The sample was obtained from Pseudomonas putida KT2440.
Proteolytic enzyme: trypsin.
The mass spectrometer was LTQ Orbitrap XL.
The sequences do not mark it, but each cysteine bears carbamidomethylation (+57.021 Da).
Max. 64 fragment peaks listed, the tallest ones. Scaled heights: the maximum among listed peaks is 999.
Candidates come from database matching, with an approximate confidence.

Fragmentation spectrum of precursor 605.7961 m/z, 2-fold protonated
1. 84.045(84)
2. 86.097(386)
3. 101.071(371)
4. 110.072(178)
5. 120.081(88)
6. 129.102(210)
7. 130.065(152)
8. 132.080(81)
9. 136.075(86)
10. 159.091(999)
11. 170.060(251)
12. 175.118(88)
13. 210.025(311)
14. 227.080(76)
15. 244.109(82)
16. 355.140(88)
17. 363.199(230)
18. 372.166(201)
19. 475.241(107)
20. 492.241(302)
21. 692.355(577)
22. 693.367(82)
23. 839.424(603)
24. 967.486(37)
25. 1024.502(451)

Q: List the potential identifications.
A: WGQFSLETSR [0.99]

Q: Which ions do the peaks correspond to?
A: 159.091 = imm W | 839.424 = y7+ | 692.355 = y6+ | 1024.502 = y9+ | 86.097 = imm L/I | 101.071 = imm Q | 492.241 = y4+ | 363.199 = y3+ | 372.166 = b3+ | 475.241 = y8-H2O++ | 120.081 = imm F | 175.118 = y1+ | 355.140 = b3-NH3+ | 84.045 = imm E-H2O | 244.109 = b2+ | 967.486 = y8+

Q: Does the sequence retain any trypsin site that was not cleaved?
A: None.

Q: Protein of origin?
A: Thiamine triphosphatase (ygiF, Q88CJ4), residues 325 to 334.

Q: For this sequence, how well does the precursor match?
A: The calculated m/z equals 605.7962; accordingly, the error equals -0.2 ppm.